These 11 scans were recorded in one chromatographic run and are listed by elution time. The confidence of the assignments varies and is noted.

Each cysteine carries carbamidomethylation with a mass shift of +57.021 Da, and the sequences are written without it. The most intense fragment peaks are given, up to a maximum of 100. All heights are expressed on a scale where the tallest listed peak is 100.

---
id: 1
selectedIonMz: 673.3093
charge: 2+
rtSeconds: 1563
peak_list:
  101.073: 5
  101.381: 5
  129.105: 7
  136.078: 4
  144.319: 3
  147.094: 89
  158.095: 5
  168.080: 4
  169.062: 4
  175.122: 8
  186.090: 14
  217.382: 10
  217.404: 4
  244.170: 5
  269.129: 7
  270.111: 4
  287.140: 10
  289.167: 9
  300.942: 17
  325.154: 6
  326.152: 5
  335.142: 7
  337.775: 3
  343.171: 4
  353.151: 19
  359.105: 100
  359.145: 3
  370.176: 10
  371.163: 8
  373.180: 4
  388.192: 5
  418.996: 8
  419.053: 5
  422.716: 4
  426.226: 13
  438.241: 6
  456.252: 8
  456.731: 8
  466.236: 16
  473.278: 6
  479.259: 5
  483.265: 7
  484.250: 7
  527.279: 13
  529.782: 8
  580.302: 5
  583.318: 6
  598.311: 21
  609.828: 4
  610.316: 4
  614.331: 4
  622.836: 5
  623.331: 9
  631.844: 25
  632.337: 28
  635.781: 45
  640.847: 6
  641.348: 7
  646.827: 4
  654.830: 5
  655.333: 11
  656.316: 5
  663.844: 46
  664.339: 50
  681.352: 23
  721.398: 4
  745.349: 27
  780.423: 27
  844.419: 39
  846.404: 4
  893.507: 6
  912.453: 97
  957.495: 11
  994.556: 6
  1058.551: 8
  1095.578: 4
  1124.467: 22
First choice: not identified

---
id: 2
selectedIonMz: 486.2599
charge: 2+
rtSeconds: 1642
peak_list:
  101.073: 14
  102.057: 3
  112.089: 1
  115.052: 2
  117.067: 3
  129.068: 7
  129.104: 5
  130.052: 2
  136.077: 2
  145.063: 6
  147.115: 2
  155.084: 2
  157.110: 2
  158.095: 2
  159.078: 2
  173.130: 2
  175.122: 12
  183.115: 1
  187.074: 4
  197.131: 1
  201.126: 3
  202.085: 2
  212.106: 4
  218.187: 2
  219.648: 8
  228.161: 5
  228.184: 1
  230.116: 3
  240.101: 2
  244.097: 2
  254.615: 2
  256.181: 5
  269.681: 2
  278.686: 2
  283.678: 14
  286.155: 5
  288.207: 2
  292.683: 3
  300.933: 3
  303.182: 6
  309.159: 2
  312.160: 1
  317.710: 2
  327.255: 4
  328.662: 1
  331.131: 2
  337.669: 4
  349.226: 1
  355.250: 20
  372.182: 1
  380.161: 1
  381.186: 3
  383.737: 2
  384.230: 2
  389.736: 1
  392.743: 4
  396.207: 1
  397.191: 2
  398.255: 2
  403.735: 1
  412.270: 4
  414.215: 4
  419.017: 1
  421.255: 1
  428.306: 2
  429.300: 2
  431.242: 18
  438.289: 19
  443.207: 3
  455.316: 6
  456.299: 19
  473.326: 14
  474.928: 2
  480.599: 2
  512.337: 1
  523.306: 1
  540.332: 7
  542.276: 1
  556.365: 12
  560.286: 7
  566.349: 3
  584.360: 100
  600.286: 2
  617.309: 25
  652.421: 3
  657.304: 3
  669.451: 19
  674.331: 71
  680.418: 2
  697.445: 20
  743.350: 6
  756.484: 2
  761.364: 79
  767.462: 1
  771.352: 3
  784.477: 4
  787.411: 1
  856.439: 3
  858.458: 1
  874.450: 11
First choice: no peptide assigned

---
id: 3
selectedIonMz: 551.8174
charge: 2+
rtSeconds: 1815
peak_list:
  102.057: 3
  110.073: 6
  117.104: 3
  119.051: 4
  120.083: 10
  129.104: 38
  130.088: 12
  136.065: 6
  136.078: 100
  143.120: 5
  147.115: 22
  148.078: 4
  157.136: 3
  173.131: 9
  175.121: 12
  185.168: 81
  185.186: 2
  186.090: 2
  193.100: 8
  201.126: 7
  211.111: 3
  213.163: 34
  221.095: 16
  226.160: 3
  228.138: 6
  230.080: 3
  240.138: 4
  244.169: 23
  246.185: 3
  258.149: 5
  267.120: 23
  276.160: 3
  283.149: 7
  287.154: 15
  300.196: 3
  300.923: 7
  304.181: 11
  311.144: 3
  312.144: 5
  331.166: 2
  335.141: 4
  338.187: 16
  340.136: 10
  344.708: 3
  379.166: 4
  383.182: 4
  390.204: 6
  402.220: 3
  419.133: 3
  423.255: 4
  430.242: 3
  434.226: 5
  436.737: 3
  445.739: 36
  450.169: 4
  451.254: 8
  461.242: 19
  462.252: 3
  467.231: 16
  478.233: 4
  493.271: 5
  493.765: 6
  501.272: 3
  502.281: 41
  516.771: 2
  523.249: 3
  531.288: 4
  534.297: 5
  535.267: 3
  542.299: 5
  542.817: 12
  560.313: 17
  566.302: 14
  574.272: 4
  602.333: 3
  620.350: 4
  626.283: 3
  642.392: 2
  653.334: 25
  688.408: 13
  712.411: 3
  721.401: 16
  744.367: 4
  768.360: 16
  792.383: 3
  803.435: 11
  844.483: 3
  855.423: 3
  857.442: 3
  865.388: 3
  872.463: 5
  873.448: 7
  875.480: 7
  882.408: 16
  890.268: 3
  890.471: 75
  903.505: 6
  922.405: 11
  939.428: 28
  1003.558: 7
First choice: unknown

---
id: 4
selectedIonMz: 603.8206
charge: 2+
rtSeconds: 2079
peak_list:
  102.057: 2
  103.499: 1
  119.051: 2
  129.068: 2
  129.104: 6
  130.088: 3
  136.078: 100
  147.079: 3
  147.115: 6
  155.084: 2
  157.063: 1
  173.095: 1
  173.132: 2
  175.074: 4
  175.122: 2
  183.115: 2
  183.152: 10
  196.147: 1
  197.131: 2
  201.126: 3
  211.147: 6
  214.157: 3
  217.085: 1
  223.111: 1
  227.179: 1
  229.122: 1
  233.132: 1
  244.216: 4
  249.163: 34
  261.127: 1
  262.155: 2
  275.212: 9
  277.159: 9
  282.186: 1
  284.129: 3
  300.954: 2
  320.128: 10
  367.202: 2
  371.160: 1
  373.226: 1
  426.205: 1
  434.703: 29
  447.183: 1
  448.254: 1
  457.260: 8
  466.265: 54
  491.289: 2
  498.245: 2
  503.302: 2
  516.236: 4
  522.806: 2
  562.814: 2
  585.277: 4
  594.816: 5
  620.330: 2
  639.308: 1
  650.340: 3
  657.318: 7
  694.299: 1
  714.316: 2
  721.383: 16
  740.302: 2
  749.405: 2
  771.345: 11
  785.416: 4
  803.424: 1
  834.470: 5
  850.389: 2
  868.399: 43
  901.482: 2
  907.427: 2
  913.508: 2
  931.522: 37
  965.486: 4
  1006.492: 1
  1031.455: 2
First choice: QLSEVM(ox)SIQR (50%); or something else (50%)
Annotation: 102.057 [imm. E] | 175.122 [y1] | 214.157 [a2] | 503.302 [y4] | 594.816 [prec-H2O 2+] | 650.340 [y5] | 749.405 [y6] | 901.482 [y8-CH4SO] | 965.486 [y8]
Another precursor seems to contribute: SSYPGESMGYK, charge 2, m/z 603.27; its peaks: 147.115 [y1] | 175.074 [b2] | 367.202 [y3] | 498.245 [y4] | 585.277 [y5] | 771.345 [y7] | 868.399 [y8]

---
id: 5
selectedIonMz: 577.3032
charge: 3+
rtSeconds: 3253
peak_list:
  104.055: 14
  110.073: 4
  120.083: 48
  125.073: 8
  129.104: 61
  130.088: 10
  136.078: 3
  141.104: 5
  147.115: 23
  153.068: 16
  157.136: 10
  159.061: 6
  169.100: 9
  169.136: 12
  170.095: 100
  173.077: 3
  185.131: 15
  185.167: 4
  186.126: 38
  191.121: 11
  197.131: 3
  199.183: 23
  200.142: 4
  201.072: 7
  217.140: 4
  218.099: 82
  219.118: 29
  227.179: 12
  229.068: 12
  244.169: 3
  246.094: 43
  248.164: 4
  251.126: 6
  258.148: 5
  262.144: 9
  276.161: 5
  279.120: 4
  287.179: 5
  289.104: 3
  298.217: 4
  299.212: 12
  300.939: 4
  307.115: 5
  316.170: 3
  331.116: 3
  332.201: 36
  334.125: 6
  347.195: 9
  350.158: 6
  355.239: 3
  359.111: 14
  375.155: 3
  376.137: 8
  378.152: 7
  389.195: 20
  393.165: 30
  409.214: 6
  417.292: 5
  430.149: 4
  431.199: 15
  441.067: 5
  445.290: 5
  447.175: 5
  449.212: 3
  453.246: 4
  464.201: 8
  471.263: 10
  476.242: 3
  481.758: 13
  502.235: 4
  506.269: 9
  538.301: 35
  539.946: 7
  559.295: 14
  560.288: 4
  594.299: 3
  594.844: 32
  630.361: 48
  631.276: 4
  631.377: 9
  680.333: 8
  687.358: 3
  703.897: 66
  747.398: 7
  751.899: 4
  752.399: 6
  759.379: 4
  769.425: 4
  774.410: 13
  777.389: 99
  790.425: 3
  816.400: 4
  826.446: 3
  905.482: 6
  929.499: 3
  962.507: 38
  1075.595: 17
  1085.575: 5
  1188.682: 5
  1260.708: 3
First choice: unassigned

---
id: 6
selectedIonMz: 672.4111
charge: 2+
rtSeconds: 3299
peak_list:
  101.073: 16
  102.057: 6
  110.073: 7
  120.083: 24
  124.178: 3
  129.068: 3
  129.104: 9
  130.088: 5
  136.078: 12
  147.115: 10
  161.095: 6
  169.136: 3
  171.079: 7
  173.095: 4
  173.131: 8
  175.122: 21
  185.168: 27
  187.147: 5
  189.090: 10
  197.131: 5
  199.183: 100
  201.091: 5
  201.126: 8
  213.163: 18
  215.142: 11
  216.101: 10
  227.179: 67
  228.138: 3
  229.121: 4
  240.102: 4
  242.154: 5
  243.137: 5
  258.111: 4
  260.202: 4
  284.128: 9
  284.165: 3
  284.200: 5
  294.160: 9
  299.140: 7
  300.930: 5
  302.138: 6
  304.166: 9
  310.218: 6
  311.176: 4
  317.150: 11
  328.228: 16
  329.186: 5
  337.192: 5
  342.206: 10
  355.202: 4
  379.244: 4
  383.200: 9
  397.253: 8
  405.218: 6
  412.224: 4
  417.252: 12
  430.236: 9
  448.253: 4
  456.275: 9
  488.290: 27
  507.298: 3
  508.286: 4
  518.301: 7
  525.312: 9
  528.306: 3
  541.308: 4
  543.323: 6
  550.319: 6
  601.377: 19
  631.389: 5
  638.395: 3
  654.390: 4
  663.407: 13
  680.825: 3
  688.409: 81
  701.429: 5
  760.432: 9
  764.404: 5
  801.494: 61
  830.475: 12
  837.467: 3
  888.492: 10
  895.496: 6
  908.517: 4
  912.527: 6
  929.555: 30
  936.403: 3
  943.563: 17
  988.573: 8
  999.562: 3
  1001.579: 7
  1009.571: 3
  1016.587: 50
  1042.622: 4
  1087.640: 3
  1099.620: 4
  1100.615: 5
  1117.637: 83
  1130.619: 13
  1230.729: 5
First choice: LLTSQLSLALER (99%)
Modifications: none; Theoretical neutral mass: 1342.7820 Da; Matched intensity: 68%; Cleavages seen: 11 of 11
Annotation: 101.073 [imm. Q] | 102.057 [imm. E] | 161.095 [internal TS-CO] | 171.079 [internal TS-H2O] | 173.131 [internal LS-CO] | 175.122 [y1] | 187.147 [internal LT-CO] | 189.090 [internal TS] | 197.131 [internal LT-H2O] | 199.183 [a2] | 201.126 [internal LS] | 215.142 [internal LT] | 216.101 [internal SQ] | 227.179 [b2] | 242.154 [internal QL] | 243.137 [internal LE] | 299.140 [internal TSQ-H2O] | 304.166 [y2] | 310.218 [b3-H2O] | 311.176 [internal SQL-H2O] | 317.150 [internal TSQ] | 328.228 [b3] | 329.186 [internal SQL] | 397.253 [b4-H2O] | 417.252 [y3] | 430.236 [internal LTSQ] | 456.275 [y8-H2O 2+] | 488.290 [y4] | 525.312 [b5-H2O] | 543.323 [b5] | 550.319 [y10-H2O 2+] | 601.377 [y5] | 638.395 [b6-H2O] | 663.407 [prec-H2O 2+] | 688.409 [y6] | 801.494 [y7] | 912.527 [y8-NH3] | 929.555 [y8] | 999.562 [y9-NH3] | 1016.587 [y9] | 1099.620 [y10-H2O] | 1100.615 [y10-NH3] | 1117.637 [y10] | 1230.729 [y11]
Another precursor seems to contribute: IVELQEIITER, charge 2, m/z 671.89; its peaks: 213.163 [b2] | 342.206 [b3] | 405.218 [y3] | 518.301 [y4] | 631.389 [y5] | 760.432 [y6] | 888.492 [y7] | 1001.579 [y8] | 1130.619 [y9]

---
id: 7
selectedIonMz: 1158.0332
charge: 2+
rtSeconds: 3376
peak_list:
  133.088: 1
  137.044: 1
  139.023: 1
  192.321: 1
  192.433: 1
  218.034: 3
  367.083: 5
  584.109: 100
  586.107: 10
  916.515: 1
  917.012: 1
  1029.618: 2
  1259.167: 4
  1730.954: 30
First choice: no peptide assigned

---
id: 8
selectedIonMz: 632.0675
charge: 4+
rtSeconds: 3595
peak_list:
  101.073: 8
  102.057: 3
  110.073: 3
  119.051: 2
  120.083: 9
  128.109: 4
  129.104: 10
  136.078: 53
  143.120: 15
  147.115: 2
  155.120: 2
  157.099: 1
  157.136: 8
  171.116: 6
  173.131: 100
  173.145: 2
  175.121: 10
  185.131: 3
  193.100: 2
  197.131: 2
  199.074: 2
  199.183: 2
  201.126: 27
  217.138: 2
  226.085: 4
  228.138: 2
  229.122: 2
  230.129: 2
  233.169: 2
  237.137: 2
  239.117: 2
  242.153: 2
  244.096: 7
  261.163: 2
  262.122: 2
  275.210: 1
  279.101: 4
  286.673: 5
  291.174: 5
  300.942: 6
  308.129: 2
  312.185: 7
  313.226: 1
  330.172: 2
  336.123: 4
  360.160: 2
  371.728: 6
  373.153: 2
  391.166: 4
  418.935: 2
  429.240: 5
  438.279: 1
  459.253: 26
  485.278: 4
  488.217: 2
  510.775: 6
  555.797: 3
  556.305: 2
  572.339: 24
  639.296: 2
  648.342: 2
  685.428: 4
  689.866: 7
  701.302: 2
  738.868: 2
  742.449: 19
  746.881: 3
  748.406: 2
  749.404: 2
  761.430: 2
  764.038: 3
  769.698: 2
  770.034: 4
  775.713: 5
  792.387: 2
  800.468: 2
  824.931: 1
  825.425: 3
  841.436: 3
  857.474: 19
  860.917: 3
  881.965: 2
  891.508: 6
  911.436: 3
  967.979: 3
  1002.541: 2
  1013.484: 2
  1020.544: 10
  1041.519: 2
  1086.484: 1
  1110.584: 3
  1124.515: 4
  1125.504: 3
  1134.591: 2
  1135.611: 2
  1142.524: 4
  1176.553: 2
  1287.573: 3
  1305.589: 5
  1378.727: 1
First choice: no reliable match

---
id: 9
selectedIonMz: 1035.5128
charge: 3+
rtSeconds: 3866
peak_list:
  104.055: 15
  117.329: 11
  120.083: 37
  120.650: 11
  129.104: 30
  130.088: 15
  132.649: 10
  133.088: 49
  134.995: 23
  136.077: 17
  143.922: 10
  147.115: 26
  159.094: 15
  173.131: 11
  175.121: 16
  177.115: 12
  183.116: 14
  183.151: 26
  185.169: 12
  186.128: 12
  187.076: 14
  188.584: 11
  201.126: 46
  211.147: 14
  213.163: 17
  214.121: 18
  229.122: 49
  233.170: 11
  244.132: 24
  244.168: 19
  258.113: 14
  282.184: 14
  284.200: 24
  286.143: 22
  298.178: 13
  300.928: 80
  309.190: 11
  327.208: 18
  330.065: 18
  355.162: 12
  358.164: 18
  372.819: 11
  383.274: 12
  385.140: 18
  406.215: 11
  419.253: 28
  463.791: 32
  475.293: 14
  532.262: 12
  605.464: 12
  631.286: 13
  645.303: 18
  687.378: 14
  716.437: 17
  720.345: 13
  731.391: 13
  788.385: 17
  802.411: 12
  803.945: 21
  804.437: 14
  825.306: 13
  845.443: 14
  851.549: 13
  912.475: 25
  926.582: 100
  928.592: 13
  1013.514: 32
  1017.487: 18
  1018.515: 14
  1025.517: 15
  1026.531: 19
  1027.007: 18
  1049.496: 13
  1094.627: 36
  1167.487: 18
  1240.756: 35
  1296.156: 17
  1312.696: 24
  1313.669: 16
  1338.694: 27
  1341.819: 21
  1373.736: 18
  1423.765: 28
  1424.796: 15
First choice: no confident match

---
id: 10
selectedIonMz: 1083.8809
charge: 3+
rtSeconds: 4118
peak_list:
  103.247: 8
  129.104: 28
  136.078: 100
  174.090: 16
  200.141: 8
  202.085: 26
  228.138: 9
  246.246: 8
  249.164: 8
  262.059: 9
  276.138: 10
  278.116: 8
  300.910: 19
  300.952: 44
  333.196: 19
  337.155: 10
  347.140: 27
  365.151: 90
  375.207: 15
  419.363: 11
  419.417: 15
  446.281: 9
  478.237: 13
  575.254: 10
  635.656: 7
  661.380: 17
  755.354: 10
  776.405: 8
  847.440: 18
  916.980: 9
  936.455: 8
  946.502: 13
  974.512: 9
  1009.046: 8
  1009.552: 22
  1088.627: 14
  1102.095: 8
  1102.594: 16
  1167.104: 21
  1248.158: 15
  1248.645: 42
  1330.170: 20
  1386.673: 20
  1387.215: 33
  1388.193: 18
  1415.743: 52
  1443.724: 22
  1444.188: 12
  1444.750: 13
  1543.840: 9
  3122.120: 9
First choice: NSYINYYEWALSMAKPGAMIVADNTLWK (99%)
Modifications: none; Theoretical neutral mass: 3248.5675 Da; Matched intensity: 59%; Cleavages seen: 15 of 27
Annotation: 129.104 [y1-H2O] | 136.078 [imm. Y] | 174.090 [a2] | 200.141 [internal AK] | 202.085 [b2] | 228.138 [internal IN] | 278.116 [internal NY] | 333.196 [y2] | 337.155 [a3] | 347.140 [b3-H2O] | 365.151 [b3] | 446.281 [y3] | 478.237 [b4] | 575.254 [b5-NH3] | 661.380 [y5] | 755.354 [b6] | 776.405 [y6] | 847.440 [y7] | 916.980 [y17 2+] | 946.502 [y8] | 1009.046 [y19 2+] | 1102.095 [y20 2+] | 1102.594 [y20 2+ isotope] | 1248.158 [y22 2+] | 1386.673 [y24 2+] | 1415.743 [y13] | 1543.840 [y14]

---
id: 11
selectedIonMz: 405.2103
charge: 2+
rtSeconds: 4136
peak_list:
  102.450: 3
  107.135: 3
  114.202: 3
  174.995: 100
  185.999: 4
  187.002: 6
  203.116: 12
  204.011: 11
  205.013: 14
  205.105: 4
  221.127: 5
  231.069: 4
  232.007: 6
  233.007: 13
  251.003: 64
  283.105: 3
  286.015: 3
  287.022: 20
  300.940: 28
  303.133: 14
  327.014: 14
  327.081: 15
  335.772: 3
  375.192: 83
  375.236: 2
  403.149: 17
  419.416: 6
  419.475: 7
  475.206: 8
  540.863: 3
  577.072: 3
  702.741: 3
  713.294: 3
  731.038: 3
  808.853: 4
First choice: unidentified

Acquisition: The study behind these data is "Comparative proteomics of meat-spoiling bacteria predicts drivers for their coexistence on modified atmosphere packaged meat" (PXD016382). Sample conditions: material: bacterial cells; medium: meat simulation medium; time: exponential growth phase. Protein digestion was performed with trypsin. Spectra were recorded on Q Exactive HF-X using HCD fragmentation.